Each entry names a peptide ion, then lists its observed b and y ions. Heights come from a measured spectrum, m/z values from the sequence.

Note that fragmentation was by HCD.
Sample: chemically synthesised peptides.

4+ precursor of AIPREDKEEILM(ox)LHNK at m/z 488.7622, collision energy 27
147.113|1.00 (y1)
185.128|8.00 (b2)
261.156|4.00 (y2)
386.213|1.00 (y6^2)
398.215|2.00 (y3)
462.575|2.00 (y11^3)
511.299|3.00 (y4)
567.325|1.00 (b5)
571.797|1.00 (y9^2)
589.973|100.00 (y14^3)
591.312|4.00 (b10^2)
627.668|1.00 (y15^3)
658.334|3.00 (y5)
771.418|3.00 (y6)

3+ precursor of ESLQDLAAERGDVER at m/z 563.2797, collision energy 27
175.119|2.00 (y1)
217.082|4.00 (b2)
366.193|3.00 (y6^2)
403.230|4.00 (y3)
430.715|5.00 (y7^2)
466.233|21.00 (y8^2)
501.752|42.99 (y9^2)
558.294|34.01 (y10^2)
575.278|2.00 (y5)
615.807|100.00 (y11^2)
679.837|64.01 (y12^2)
736.379|25.00 (y13^2)
779.895|9.00 (y14^2)

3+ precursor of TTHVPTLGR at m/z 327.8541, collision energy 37
175.119|81.10 (y1)
232.140|100.00 (y2)
272.166|4.05 (y5^2)
340.162|93.26 (b3)
345.224|89.21 (y3)
439.230|16.21 (b4)
446.272|50.00 (y4)
543.325|48.66 (y5)
642.393|8.11 (y6)

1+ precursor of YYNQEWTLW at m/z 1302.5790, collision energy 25
205.097|3.00 (y1)
318.181|14.00 (y2)
327.134|9.00 (b2)
419.229|2.00 (y3)
441.177|13.00 (b3)
569.235|32.01 (b4)
605.308|23.00 (y4)
698.278|100.00 (b5)
734.351|5.00 (y5)
862.409|5.00 (y6)
884.357|66.02 (b6)
976.452|3.00 (y7)
985.405|70.02 (b7)
1098.489|75.98 (b8)

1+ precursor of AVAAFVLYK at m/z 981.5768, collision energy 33
147.113|13.00 (y1)
171.113|12.00 (b2)
242.150|42.99 (b3)
310.176|32.01 (y2)
313.187|62.01 (b4)
423.260|36.01 (y3)
460.255|100.00 (b5)
522.329|22.00 (y4)
559.324|41.99 (b6)
669.397|12.00 (y5)
672.408|8.00 (b7)
740.434|6.00 (y6)
811.471|6.00 (y7)
835.471|1.00 (b8)

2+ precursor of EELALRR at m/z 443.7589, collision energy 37
175.119|100.00 (y1)
258.174|12.00 (y4^2)
259.092|52.00 (b2)
314.716|70.02 (y5^2)
331.220|5.00 (y2)
372.177|10.00 (b3)
379.238|36.01 (y6^2)
443.214|5.00 (b4)
515.341|21.00 (y4)
628.425|15.00 (y5)
712.399|16.00 (b6)
757.468|1.00 (y6)

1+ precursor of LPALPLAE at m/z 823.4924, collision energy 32
148.060|1.00 (y1)
211.144|39.99 (b2)
219.098|7.00 (y2)
282.181|100.00 (b3)
332.182|4.00 (y3)
395.265|24.00 (b4)
429.234|79.00 (y4)
492.318|9.00 (b5)
542.318|9.00 (y5)
605.402|5.00 (b6)
676.439|4.00 (b7)
710.408|4.00 (y7)

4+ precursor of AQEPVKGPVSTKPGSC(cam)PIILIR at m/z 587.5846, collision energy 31
175.119|13.18 (y1)
200.103|100.00 (b2)
288.203|8.79 (y2)
329.146|23.07 (b3)
362.758|19.78 (y6^2)
401.287|31.86 (y3)
426.198|1.10 (b4)
442.773|3.30 (y7^2)
514.371|82.42 (y4)
525.267|2.20 (b5)
546.652|2.20 (y15^3)
563.326|62.65 (y10^2)
608.357|41.75 (y17^3)
641.380|6.59 (y18^3)
673.731|54.93 (y19^3)
677.897|3.30 (y12^2)
710.383|4.39 (b7)
716.745|27.47 (y20^3)
721.413|23.07 (y13^2)
724.508|57.13 (y6)
732.396|1.10 (b15^2)
770.948|4.39 (y14^2)
812.412|12.08 (b16^2)
819.474|26.37 (y15^2)
847.985|63.72 (y16^2)
884.539|5.49 (y7)
906.504|3.30 (b9)
912.032|24.17 (y17^2)
917.480|3.30 (b18^2)
961.566|4.39 (y18^2)
971.571|3.30 (y8)
993.536|1.10 (b10)
1010.093|2.20 (y19^2)
1028.592|8.79 (y9)
1094.584|1.10 (b11)
1125.645|69.24 (y10)
1253.740|2.20 (y11)

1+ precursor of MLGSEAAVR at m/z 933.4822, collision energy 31
175.119|100.00 (y1)
302.153|9.00 (b3)
345.224|16.00 (y3)
389.185|11.00 (b4)
416.262|79.00 (y4)
589.265|12.00 (b6)
660.302|16.00 (b7)
689.358|12.00 (y7)
759.371|10.00 (b8)

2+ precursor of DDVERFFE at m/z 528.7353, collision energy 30
148.060|48.00 (y1)
231.061|52.98 (b2)
295.129|24.00 (y2)
308.140|3.00 (b5^2)
330.130|9.00 (b3)
381.674|2.00 (b6^2)
413.708|7.00 (y6^2)
442.197|1.00 (y3)
598.298|30.00 (y4)
615.273|26.00 (b5)
727.341|100.00 (y5)
762.342|35.01 (b6)
826.409|62.99 (y6)
909.410|22.00 (b7)
941.436|4.00 (y7)